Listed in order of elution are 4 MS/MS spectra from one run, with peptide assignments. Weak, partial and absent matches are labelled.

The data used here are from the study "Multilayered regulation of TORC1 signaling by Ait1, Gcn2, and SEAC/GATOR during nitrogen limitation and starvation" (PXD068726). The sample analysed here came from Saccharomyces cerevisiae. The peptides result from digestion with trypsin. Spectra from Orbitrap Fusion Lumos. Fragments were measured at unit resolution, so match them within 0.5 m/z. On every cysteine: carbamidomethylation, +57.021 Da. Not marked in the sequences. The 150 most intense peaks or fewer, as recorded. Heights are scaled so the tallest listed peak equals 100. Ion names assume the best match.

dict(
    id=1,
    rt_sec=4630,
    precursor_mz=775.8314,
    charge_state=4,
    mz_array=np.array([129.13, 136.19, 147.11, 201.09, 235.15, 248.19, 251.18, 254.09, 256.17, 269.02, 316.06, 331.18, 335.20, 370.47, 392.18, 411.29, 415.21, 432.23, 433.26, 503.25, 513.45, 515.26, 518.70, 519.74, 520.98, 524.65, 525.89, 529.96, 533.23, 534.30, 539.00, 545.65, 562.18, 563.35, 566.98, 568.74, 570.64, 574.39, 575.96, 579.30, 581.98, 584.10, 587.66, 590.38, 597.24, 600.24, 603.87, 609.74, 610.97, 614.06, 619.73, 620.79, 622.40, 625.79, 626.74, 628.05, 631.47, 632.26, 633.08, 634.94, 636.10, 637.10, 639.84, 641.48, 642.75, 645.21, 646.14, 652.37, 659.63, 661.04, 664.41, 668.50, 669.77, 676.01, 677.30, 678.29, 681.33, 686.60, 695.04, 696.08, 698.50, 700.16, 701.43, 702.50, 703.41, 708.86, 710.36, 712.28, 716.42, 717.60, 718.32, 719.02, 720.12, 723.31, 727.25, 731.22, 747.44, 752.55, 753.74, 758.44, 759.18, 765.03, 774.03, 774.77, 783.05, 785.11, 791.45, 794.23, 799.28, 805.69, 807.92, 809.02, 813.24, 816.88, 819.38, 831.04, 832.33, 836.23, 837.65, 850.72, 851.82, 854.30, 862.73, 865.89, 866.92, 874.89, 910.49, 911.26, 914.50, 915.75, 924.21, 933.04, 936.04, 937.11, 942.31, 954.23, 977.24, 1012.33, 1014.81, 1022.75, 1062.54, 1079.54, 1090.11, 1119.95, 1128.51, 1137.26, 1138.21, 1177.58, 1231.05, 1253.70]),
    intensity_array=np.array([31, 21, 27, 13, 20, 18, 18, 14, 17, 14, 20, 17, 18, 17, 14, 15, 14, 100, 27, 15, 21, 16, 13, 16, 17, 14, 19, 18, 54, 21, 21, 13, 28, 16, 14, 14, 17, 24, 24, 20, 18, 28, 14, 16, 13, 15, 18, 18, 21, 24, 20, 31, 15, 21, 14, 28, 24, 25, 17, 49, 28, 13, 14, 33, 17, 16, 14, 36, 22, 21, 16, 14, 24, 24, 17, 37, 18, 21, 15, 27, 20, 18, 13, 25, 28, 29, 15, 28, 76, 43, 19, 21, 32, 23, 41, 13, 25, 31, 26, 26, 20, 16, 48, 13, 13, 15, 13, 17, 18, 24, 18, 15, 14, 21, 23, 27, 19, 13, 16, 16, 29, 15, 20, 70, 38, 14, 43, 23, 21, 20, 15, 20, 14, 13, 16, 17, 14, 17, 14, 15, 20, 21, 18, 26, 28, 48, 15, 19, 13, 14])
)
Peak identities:
432.23: y4
716.42: b12++
865.89: b15-H3PO4++
533.23: y5
634.94: b11++
641.48: b6
129.13: a1 or y1-H2O
433.26: y4 13C
147.11: y1
1119.95: b18++
632.26: y6
747.44: y7
534.30: y5 13C
136.19: immonium Y
914.50: b15++
1062.54: b17++
1177.58: b19++
248.19: y2
335.20: y3
256.17: b2
Candidate: RVADAQIQRETYDS[Phospho]NES[Phospho]DDDVTPSTK, probability 70% / RVADAQIQRET[Phospho]YDSNES[Phospho]DDDVTPSTK, probability 10% / RVADAQIQRET[Phospho]YDS[Phospho]NESDDDVTPSTK, probability 5%

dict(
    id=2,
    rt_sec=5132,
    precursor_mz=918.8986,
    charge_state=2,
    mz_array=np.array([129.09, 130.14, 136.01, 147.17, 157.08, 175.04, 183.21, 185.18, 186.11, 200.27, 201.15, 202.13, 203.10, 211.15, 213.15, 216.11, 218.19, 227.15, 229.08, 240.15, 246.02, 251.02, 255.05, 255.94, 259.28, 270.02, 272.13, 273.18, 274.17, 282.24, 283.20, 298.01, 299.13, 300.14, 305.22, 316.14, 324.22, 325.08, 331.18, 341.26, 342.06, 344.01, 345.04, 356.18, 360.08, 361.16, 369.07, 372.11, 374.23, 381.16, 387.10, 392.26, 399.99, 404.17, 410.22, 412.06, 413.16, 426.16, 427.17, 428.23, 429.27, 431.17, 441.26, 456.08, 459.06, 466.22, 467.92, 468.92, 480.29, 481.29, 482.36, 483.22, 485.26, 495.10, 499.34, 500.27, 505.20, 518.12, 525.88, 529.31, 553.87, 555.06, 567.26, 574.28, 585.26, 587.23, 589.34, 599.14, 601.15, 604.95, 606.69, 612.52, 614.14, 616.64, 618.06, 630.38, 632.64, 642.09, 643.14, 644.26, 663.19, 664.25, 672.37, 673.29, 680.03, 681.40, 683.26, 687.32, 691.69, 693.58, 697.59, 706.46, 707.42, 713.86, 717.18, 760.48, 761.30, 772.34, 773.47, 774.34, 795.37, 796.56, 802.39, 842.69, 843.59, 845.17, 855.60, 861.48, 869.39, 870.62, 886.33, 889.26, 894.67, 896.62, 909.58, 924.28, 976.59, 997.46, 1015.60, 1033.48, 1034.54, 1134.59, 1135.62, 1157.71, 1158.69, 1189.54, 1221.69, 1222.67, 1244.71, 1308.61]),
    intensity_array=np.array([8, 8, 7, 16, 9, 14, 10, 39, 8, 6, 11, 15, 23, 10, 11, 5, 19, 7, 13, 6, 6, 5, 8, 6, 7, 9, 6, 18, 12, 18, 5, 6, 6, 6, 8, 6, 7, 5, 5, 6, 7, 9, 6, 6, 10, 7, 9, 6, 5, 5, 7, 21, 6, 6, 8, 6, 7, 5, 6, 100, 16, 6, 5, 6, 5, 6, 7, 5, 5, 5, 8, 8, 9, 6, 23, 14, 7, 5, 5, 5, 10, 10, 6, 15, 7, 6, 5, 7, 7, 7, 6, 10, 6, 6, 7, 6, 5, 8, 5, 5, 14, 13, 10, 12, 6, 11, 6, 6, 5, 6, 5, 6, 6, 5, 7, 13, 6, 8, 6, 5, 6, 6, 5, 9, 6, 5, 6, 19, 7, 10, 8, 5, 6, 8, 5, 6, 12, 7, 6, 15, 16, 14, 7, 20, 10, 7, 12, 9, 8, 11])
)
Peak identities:
185.18: b2-H2O
203.10: b2
392.26: y4
861.48: y9-H3PO4
147.17: y1
574.28: y6-H3PO4
1033.48: y11-H3PO4
1134.59: y12-H3PO4
175.04: a2
760.48: y8-H3PO4
1221.69: y13-H3PO4
976.59: y10-H3PO4
673.29: y7-H3PO4
1308.61: y14-H3PO4
672.37: y6
1222.67: y13-H3PO4 13C
129.09: y1-H2O
305.22: y3
505.20: y5
1135.62: y12-H3PO4 13C
413.16: b4-H2O
587.23: b6-H2O
316.14: b3
706.46: b7
761.30: y8-H3PO4 13C
431.17: b4
518.12: b5
374.23: y4-H2O
Candidate: SDIDSSTGDTSVS[Phospho]ISGTK, probability 90% / SDIDSSTGDTSVSIS[Phospho]GTK, probability 5%
Bonds covered: 10 of 17

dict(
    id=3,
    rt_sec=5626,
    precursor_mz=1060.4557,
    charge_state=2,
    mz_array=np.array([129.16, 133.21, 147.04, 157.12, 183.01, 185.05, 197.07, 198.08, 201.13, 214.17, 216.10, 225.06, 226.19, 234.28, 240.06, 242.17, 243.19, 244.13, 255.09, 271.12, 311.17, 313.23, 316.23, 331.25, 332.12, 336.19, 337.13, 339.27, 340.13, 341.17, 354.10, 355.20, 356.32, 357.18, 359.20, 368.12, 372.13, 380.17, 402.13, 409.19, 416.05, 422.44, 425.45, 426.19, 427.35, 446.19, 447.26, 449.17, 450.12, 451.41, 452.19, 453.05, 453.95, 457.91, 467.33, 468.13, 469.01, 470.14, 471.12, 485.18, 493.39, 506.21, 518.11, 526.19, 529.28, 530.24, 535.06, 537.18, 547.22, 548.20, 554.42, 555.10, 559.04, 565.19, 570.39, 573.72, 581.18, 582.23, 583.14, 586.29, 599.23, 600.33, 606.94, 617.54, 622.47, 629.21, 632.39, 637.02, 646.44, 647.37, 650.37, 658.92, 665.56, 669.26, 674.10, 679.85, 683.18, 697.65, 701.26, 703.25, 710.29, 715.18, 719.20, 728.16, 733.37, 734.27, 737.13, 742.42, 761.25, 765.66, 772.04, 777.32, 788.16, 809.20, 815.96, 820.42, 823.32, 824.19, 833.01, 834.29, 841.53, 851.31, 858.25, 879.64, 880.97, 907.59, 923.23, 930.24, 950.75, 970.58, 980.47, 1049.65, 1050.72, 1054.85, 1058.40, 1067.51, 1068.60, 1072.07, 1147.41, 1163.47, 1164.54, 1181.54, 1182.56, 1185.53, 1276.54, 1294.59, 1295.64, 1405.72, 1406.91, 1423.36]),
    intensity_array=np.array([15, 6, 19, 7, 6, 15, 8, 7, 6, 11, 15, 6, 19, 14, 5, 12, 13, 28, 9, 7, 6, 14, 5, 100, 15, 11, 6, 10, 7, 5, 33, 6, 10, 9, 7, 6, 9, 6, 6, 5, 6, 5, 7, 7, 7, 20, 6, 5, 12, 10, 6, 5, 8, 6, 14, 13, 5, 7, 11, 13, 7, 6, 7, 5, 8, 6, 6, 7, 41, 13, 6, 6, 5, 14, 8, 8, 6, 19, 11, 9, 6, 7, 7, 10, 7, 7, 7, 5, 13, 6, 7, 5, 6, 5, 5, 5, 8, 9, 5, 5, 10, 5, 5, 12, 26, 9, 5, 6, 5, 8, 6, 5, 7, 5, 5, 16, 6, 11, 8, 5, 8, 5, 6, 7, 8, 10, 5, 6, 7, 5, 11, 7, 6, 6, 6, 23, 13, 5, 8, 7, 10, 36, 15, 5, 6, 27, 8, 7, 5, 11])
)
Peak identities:
331.25: y3
547.22: y5
1181.54: y11
244.13: b3-H3PO4
1294.59: y12
733.37: y7
1067.51: y10
446.19: y4
147.04: y1
820.42: y8
216.10: y2-H2O
1182.56: y11 13C
129.16: y1-H2O
565.19: b5-H2O
234.28: y2
313.23: y3-H2O
1068.60: y10 13C
646.44: y6
485.18: b5-H3PO4
548.20: y5 13C
980.47: y9
1164.54: y11-NH3
372.13: b4-H3PO4
734.27: y7 13C
255.09: b2
1295.64: y12 13C
529.28: y5-H2O
841.53: b8-H3PO4
600.33: b6-H3PO4
157.12: b2-H3PO4
470.14: b4
1163.47: y11-H2O
647.37: y6 13C
447.26: y4 13C
809.20: b7-NH3
Candidate: SS[Phospho]SQLDQLNSCSSVTDPSK, probability 80% / SSS[Phospho]QLDQLNSCSSVTDPSK, probability 10% / S[Phospho]SSQLDQLNSCSSVTDPSK, probability 10%

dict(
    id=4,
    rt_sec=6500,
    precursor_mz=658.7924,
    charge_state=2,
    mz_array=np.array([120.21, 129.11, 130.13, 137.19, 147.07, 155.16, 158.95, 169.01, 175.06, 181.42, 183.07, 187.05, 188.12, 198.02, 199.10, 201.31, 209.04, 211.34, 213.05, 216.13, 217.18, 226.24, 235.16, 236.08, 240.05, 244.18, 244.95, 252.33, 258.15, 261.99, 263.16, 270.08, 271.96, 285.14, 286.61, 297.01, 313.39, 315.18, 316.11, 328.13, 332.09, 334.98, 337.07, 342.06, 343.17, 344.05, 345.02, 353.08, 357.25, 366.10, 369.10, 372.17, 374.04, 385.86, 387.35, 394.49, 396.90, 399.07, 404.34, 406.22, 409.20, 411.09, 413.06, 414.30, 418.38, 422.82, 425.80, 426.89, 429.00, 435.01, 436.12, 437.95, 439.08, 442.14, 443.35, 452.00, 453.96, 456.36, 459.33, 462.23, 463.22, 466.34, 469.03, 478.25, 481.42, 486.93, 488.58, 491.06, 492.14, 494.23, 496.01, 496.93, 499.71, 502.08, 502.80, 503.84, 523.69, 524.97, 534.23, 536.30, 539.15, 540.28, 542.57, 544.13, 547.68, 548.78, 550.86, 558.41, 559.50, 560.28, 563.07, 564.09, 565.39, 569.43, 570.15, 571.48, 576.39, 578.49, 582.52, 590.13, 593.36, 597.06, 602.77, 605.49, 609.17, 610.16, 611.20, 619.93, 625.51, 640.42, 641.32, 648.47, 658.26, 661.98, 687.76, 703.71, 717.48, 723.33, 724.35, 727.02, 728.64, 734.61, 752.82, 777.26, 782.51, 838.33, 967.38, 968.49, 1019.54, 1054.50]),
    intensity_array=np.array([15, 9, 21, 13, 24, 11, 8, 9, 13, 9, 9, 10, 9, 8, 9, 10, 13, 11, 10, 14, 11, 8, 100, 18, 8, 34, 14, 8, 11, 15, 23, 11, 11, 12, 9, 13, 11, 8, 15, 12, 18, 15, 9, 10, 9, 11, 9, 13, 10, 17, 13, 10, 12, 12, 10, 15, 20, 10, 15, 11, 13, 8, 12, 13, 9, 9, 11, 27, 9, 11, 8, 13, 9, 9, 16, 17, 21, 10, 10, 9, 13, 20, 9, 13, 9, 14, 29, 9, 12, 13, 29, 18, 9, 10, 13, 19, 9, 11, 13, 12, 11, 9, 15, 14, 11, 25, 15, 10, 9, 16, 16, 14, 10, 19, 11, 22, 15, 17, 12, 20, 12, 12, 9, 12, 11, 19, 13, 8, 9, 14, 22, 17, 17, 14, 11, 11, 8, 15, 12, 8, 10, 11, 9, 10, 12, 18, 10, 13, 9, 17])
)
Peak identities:
235.16: a2
244.18: y2-H2O
147.07: y1
263.16: b2
610.16: y5
838.33: y7
332.09: b3-H2O
1054.50: y9
261.99: y2
723.33: y6
409.20: y3
967.38: y8
Candidate: DFSEDLNSFDK, probability 99%
Bonds covered: 8 of 10